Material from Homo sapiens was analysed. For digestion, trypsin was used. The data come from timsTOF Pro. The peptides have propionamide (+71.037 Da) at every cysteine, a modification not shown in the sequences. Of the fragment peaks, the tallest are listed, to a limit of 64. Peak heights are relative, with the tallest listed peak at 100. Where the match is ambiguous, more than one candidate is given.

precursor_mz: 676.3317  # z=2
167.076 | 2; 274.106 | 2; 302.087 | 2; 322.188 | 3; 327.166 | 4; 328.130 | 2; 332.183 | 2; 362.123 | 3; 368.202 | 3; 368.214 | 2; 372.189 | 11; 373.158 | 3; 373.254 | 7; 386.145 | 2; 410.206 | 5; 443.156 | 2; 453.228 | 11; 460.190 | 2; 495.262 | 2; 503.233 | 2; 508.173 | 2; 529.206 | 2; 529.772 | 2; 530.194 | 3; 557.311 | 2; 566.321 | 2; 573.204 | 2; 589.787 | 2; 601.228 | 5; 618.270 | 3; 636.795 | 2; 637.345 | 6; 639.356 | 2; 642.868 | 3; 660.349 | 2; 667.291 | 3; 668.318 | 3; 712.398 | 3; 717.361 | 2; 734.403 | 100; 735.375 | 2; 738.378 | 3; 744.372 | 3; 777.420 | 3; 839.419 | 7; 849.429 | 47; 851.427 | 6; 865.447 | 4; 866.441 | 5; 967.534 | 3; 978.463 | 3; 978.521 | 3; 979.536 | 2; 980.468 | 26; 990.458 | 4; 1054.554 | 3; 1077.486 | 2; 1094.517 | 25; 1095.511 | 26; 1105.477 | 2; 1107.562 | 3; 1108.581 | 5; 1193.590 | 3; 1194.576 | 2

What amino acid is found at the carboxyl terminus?
Arginine, R.

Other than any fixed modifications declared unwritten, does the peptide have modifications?
Nope.

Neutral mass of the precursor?
It is 1350.649 Da, since (m/z − 1.00728) × 2 gives that value.

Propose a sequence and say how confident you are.
ASVNMDPALMFR - very high, 99%

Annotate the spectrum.
* 322.188 = y2
* 372.189 = b4
* 453.228 = y3
* 460.190 = internal VNMD
* 503.233 = b5
* 566.321 = y4
* 601.228 = b6-NH3
* 637.345 = y5
* 734.403 = y6
* 849.429 = y7
* 980.468 = y8
* 1077.486 = y9-NH3
* 1094.517 = y9
* 1095.511 = y9 13C
* 1193.590 = y10